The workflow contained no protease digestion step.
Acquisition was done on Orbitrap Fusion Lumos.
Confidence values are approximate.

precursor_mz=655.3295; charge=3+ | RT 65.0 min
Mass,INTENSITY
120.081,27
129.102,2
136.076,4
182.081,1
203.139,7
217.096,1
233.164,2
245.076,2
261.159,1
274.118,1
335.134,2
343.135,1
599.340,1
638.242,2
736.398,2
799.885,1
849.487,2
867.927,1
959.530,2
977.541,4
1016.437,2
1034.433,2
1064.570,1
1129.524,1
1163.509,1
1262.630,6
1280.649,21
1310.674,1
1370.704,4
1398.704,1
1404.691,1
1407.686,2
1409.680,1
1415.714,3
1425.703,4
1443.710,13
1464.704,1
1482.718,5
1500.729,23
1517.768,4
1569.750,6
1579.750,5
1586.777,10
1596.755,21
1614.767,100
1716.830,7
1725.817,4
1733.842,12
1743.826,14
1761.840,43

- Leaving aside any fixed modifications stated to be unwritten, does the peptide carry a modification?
  Modifications to report: none.

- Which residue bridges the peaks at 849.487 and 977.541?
  They sit 128.054 apart, and that matches glutamine (Q) (residue mass 128.059).

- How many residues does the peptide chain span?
  Length: 17 residues.

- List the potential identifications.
  EDLKLHLQSTDYGNFLA (prob. 99%)

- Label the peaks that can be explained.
  203.139 is y2; 245.076 is b2; 599.340 is b5; 736.398 is b6; 849.487 is b7; 977.541 is b8; 1064.570 is b9; 1280.649 is b11; 1443.710 is b12; 1500.729 is b13; 1614.767 is b14; 1761.840 is b15; 959.530 is b8-H2O; 1262.630 is b11-H2O; 1425.703 is b12-H2O; 1482.718 is b13-H2O; 1596.755 is b14-H2O; 1743.826 is b15-H2O; 1415.714 is a12; 1586.777 is a14; 1733.842 is a15; 233.164 is internal-FL-CO; 261.159 is internal-FL; 335.134 is internal-YGN; 120.081 is immonium F; 136.076 is immonium Y